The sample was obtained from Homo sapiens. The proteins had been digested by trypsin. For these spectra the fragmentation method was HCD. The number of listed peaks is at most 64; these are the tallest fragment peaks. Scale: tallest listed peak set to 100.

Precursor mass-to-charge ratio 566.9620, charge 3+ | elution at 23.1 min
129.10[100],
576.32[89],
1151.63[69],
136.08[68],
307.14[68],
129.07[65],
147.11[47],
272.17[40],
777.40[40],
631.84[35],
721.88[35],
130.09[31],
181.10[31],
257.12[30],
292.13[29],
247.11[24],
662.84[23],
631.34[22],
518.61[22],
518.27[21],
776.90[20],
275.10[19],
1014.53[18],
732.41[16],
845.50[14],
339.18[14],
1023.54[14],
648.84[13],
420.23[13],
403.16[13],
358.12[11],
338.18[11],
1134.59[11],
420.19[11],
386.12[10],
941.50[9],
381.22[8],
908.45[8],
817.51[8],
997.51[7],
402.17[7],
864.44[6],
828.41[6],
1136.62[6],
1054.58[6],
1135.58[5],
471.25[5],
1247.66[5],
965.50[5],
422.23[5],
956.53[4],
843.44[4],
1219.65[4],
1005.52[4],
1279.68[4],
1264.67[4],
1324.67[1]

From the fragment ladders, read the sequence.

Charge 3+ and m/z 566.9620 put the neutral mass of the precursor at 1697.864 Da.

Here is the y series, read from the C-terminus and starting from water plus a proton (19.018):
y1 147.11: +128.09 = K
y2 307.14: +160.03 = C(+57.02)
y3 420.23: +113.09 = L/I
y? 828.41: +408.18 = a stretch that the mass alone does not identify
y? 941.50: +113.09 = L/I
y? 1054.58: +113.08 = L/I
y? 1151.63: +97.05 = P
y? 1279.68: +128.05 = Q
MH+ exceeds the last y ion by 419.19, corresponding to a stretch that the mass alone does not identify

b series, read from the N-terminus, beginning at a proton (1.007):
b? 129.07: +128.06 = possibly Q, or A + G
b? 257.12: +128.05 = Q
b? 420.19: +163.07 = Y

That gives {128.06}QYQPLL{408.18}LC[+57.0215]K; these steps do not settle the rest. Read L as L or I.

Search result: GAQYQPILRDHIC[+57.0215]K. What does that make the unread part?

128.06: GA, 128.059 by calculation
408.18: RDH, 408.187 by calculation
Calculated mass 1697.867 Da; observed 1697.864 Da.

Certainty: 99%
Explained peaks: 147.11 y(1) | 307.14 y(2) | 420.23 y(3) | 828.41 y(6) | 941.50 y(7) | 471.25 y(7)++ | 1054.58 y(8) | 1151.63 y(9) | 576.32 y(9)++ | 1279.68 y(10) | 721.88 y(11)++ | 129.07 b(2) | 257.12 b(3) | 420.19 b(4) | 129.10 y(1)-H2O | 130.09 y(1)-NH3 | 631.34 y(10)-H2O++ | 631.84 y(10)-NH3++ | 777.40 y(12)-NH3++ | 402.17 b(4)-H2O | 403.16 b(4)-NH3 | 292.13 QY internal | 732.41 PILRDH internal | 136.08 immonium Y